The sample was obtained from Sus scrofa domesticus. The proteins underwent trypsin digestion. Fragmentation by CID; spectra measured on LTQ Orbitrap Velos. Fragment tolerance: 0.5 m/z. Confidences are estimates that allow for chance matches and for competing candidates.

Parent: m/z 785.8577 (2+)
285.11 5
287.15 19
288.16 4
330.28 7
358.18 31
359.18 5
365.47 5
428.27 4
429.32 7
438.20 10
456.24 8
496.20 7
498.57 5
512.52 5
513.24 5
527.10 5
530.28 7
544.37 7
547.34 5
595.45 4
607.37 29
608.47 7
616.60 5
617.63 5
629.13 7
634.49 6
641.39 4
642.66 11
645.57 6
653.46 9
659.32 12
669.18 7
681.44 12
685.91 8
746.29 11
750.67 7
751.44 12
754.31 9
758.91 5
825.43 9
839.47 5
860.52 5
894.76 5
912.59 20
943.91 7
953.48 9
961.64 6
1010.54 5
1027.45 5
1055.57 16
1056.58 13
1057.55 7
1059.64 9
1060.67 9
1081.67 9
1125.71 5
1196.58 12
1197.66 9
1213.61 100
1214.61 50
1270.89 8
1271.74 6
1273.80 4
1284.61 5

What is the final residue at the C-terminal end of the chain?
Asparagine, symbol N.

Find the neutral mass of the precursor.
Mass (neutral) 1569.701 Da, computed as (m/z − 1.00728) × 2.

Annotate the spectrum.
825.43: y7 | 912.59: y8 +S | 1059.64: y9 +F | 530.28: y9 2+ | 1213.61: y11 +PG | 607.37: y11 2+ | 1284.61: y12 +A | 287.15: b3 +TGQ | 358.18: b4 +A | 659.32: b7 +PGF | 746.29: b8 +S | 1010.54: b10 +YT | 1196.58: b12 +DA | 428.27: y4-H2O | 429.32: y4-NH3 | 544.37: y5-NH3 | 438.20: b5-NH3 | 641.39: b7-H2O | 330.28: a4 | 359.18: b4 M+1 | 1197.66: b12 M+1 | 1214.61: y11 M+1

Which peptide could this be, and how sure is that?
{"TGQAPGFSYTDANKN": 0.99}

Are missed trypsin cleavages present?
1: after K14.

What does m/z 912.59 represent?
The peak at m/z 912.59 is the ion y8, which here means the last 8 residues (SYTDANKN), charge 1+.

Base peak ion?
The signal at m/z 1213.61 corresponds to y11, namely the last 11 residues (PGFSYTDANKN), charge 1+.

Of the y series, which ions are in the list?
y7, y8, y9, y11 and y12.